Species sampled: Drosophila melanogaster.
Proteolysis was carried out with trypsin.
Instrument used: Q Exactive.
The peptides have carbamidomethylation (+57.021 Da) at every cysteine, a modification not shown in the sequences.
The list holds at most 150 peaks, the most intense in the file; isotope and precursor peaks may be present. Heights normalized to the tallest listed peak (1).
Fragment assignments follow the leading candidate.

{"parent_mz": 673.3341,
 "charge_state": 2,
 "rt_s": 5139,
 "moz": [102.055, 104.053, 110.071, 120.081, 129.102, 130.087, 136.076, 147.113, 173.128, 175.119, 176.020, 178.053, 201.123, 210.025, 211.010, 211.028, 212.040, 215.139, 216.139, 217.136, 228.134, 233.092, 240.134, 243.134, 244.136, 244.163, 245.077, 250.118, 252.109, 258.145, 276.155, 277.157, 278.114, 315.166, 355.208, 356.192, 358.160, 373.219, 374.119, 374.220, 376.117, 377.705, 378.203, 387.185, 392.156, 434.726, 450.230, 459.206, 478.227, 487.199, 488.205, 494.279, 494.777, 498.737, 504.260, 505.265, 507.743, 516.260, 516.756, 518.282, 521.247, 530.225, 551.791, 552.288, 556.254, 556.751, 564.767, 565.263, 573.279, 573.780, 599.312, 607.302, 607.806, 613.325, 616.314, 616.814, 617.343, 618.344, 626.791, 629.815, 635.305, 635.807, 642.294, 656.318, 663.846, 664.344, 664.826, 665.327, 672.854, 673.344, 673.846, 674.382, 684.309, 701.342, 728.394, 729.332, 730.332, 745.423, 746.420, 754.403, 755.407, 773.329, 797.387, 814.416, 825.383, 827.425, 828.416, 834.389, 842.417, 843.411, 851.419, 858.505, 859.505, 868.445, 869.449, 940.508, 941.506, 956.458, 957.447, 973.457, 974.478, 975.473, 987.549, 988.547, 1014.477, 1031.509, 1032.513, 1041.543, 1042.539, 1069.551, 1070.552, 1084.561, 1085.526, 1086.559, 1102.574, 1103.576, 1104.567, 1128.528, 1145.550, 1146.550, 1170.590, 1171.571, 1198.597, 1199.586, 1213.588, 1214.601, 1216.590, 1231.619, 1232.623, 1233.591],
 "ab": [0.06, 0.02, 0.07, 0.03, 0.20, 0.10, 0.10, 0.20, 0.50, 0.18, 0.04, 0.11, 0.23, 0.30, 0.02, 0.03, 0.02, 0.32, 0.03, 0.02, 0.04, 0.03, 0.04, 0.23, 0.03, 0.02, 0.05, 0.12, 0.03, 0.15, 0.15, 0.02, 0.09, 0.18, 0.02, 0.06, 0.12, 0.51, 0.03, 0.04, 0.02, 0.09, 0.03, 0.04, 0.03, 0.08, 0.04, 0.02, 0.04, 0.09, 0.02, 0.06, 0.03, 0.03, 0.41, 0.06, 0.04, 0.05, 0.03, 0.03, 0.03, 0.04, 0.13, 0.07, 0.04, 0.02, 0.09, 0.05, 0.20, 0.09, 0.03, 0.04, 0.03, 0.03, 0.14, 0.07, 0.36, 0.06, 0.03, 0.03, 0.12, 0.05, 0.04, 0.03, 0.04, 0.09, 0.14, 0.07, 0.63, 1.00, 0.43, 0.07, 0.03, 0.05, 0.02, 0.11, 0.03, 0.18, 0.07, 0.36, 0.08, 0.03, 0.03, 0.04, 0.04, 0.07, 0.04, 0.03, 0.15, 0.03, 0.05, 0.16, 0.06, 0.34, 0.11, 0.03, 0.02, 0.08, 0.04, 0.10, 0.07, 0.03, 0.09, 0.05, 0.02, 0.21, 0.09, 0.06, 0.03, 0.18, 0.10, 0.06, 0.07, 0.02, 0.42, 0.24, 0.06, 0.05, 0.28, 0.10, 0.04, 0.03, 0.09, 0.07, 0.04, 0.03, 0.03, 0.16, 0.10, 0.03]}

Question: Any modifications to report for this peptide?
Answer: No.

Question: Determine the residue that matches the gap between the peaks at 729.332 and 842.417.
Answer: The match is leucine or isoleucine (L/I): gap 113.085, residue mass 113.084.

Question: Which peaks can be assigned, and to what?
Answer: 175.119 y1 +R | 373.219 y3 +PT | 504.260 y4 +M | 617.343 y5 +L | 754.403 y6 +H | 377.705 y6²⁺ | 868.445 y7 +N | 434.726 y7²⁺ | 1031.509 y8 +Y | 516.260 y8²⁺ | 1145.550 y9 +N | 573.279 y9²⁺ | 629.815 y10²⁺ +L | 201.123 b2 +SL | 315.166 b3 +N | 478.227 b4 +Y | 729.332 b6 +NH | 842.417 b7 +L | 973.457 b8 +M | 355.208 y3-H2O | 356.192 y3-NH3 | 851.419 y7-NH3 | 1014.477 y8-NH3 | 507.743 y8-NH3²⁺ | 1128.528 y9-NH3 | 564.767 y9-NH3²⁺ | 825.383 b7-NH3 | 173.128 a2 | 814.416 a7 | 664.826 p-NH3²⁺ | 228.134 LN internal | 250.118 NY-CO internal | 252.109 NH internal | 278.114 NY internal | 392.156 NYN internal | 104.053 M immonium | 110.071 H immonium | 136.076 Y immonium | 374.220 y3 13C | 378.203 y6²⁺ 13C | 505.265 y4 13C | 516.756 y8²⁺ 13C | 573.780 y9²⁺ 13C | 618.344 y5 13C | 665.327 p-NH3²⁺ 13C | 730.332 b6 13C | 755.407 y6 13C | 869.449 y7 13C | 1032.513 y8 13C | 1146.550 y9 13C

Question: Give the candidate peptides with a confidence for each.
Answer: SLNYNHLMPTR
Reliability: 90%
Alternative assignments: none
Probably co-isolated: IEDEIARLEEK, charge 2, m/z 672.85; its peaks: 147.113 y1 | 243.134 b2 | 276.155 y2 | 358.160 b3 | 518.282 y4 | 674.382 y5 | 745.423 y6 | 827.425 b7 | 858.505 y7 | 940.508 b8 | 987.549 y8 | 1069.551 b9 | 1102.574 y9 | 1198.597 b10 | 1231.619 y10